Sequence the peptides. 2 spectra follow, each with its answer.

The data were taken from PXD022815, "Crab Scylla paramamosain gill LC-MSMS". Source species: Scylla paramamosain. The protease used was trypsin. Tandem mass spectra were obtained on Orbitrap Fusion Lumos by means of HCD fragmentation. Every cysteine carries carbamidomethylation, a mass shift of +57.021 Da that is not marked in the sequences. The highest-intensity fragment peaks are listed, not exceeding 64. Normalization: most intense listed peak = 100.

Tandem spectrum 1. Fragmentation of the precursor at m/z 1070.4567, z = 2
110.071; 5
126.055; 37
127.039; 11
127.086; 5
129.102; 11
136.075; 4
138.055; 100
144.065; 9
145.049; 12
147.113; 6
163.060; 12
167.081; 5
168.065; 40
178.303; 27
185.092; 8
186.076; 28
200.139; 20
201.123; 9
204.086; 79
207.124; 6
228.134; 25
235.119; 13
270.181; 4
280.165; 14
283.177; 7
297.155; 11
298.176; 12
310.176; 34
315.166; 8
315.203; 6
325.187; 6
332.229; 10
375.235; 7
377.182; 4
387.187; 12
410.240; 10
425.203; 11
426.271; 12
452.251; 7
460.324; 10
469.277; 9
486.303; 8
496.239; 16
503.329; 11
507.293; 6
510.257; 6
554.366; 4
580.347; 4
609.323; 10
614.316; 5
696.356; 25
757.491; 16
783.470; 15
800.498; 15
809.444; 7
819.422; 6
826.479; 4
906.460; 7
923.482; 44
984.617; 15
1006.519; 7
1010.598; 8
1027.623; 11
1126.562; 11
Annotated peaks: y1-H2O 129.102; Y immonium 136.075; ox HexNAc fragment 138.055; ox HexNAc fragment 144.065; y1 147.113; ox HexNAc-2H2O 168.065; ox HexNAc-H2O 186.076; a2 200.139; int. IS 201.123; ox HexNAc 204.086; b2 228.134; b3-H2O 297.155; y2 310.176; b3 315.166; int. SLAD 387.187; b4-H2O 410.240; y3 425.203; y4 496.239; y5 609.323; b6 614.316; y6 696.356; y7 809.444; Y0 923.482; Y1 1126.562
Hits:
1. N[Glycan:HexNAc2Hex5]ISLADYK (confidence 90%)

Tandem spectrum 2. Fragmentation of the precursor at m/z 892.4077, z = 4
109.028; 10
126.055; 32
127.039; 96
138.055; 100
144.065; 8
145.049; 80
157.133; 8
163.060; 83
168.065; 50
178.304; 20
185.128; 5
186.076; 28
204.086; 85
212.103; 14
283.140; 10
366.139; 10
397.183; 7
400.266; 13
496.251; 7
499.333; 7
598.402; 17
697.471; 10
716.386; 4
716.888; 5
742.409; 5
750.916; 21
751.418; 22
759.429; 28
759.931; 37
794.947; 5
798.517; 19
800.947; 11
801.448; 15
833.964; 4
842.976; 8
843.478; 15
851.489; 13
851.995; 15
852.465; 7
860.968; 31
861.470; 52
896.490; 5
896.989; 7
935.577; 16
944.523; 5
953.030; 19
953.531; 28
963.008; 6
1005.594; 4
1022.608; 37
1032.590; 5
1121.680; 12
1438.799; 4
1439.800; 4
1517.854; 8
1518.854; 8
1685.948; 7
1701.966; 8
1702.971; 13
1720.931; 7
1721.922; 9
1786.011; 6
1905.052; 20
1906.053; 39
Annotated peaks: ox HexNAc fragment 138.055; ox HexNAc fragment 144.065; a2 157.133; ox HexNAc-2H2O 168.065; b2 185.128; ox HexNAc-H2O 186.076; ox HexNAc 204.086; int. PN 212.103; int. APN 283.140; ox HexHexNAc 366.139; int. PNAN 397.183; y3 400.266; int. PNANV 496.251; y4 499.333; y5 598.402; y6 697.471; y14-NH3²⁺ 750.916; y14-NH3²⁺ M+1 751.418; y14²⁺ 759.429; y14²⁺ M+1 759.931; y15²⁺ 794.947; y7 798.517; Y0²⁺ 851.489; Y0²⁺ M+1 851.995; y8 935.577; Y1²⁺ 953.030; Y1²⁺ M+1 953.531; y9 1022.608; y10 1121.680; y14 1517.854; y14 M+1 1518.854; Y0 1701.966; Y0 M+1 1702.971; Y1 1905.052; Y1 M+1 1906.053
Hits:
1. IAPNAN[Glycan:HexNAc2Hex9]VSHTVVVRPK (confidence 90%)